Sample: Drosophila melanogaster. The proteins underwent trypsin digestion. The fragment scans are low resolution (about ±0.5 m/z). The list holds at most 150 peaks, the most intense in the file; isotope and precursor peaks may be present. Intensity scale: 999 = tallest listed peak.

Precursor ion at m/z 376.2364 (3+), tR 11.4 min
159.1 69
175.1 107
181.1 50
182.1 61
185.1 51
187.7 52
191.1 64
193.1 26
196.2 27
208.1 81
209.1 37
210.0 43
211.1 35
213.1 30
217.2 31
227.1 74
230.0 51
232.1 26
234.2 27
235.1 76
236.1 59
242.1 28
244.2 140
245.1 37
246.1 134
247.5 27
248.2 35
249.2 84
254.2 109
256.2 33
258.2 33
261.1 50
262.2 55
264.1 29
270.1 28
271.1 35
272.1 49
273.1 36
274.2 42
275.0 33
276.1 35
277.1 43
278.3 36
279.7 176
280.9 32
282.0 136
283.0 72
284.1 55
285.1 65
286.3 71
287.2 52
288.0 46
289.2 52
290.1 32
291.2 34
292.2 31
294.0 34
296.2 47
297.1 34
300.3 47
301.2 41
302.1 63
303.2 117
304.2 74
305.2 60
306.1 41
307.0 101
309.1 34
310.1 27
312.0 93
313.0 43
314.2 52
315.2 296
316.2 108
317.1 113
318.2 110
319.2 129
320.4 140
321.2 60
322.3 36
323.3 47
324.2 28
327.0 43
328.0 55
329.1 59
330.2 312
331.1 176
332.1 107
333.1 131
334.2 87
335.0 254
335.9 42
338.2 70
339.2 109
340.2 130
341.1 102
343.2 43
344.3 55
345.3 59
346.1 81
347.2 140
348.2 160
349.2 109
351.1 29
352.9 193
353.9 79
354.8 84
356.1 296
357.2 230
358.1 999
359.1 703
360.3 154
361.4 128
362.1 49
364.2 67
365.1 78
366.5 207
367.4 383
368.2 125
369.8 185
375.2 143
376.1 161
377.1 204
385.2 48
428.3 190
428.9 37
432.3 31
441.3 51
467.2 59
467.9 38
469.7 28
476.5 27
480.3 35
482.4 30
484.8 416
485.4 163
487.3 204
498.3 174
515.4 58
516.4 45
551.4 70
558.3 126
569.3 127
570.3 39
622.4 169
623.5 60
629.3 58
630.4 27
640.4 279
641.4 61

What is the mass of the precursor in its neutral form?
Evaluating 3 × (m/z − 1.00728) gives 1125.687 Da.

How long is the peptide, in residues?
11 residues in total.

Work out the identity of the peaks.
175.1 y1
246.1 y2
487.3 y4
558.3 y5
279.7 y5(2+)
315.2 y6(2+)
428.3 y8(2+)
484.8 y9(2+)
159.1 b2
272.1 b3
498.3 b5
569.3 b6
640.4 b7
254.2 b3-18
367.4 b4-18
244.2 a3 or y4(2+)
368.2 b4-18 iso1
570.3 b6 iso1
641.4 b7 iso1

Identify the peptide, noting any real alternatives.
1. GTLLIAALQAR (0.99)

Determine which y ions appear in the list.
y1, y2, y4, y5, y6, y8 and y9.

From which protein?
Dolichyl-diphosphooligosaccharide--protein glycosyltransferase 48 kDa subunit (Ost48, Q24319), residues 223 to 233.

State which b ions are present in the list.
b2, b3, b5, b6 and b7.